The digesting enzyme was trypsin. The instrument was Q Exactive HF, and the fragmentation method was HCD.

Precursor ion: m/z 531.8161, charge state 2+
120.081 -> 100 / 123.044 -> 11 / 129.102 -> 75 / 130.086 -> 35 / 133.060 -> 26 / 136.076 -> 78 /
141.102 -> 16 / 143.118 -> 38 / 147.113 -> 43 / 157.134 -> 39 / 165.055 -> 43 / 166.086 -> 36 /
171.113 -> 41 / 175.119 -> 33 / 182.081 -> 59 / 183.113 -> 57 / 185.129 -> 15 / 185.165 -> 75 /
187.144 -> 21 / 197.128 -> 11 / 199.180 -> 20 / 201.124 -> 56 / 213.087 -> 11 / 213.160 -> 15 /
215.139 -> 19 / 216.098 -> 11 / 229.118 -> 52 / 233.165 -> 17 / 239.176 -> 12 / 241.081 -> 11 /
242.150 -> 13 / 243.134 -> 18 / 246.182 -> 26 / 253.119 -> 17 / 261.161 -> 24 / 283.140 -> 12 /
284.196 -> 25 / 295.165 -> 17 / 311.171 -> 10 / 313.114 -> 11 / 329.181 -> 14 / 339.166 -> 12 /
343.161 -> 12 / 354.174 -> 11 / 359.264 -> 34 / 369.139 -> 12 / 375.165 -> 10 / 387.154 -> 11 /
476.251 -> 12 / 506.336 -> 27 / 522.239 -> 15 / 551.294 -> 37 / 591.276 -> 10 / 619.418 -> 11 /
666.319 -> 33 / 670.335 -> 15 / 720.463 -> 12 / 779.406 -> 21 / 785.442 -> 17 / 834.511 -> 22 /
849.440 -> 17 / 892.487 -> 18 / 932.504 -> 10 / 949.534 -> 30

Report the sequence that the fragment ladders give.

The precursor is at m/z 531.8161, its charge is 2+, and its neutral mass is 1061.618 Da.

The y ladder begins at 19.018 (water plus a proton) and is read from the C-terminus:
y1 147.113: +128.095 = K
y2 246.182: +99.069 = V
y3 359.264: +113.082 = L/I
y4 506.336: +147.072 = F
y5 619.418: +113.082 = L/I
y6 720.463: +101.045 = T
y7 834.511: +114.048 = N
y8 949.534: +115.023 = D
From the last y ion to the whole peptide (MH+): 113.09 = L/I

Stepping through the b ions from the N-terminus, beginning from a proton (1.007):
b2 229.118: +228.111 = possibly D + L/I, or E + V, or M + P (order not shown)
b3 343.161: +114.043 = N

Peptide: LDNTLFLVK | calculated mass: 1061.612 Da. Caveat: nothing in these steps tells L from I.

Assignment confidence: confident, 99%
Ions assigned:
147.113 y1
246.182 y2
359.264 y3
506.336 y4
619.418 y5
720.463 y6
834.511 y7
949.534 y8
229.118 b2
343.161 b3
129.102 y1-H2O
130.086 y1-NH3
932.504 y8-NH3
201.124 a2
311.171 internal NTL-H2O
329.181 internal NTL
476.251 internal NTLF
120.081 imm(F)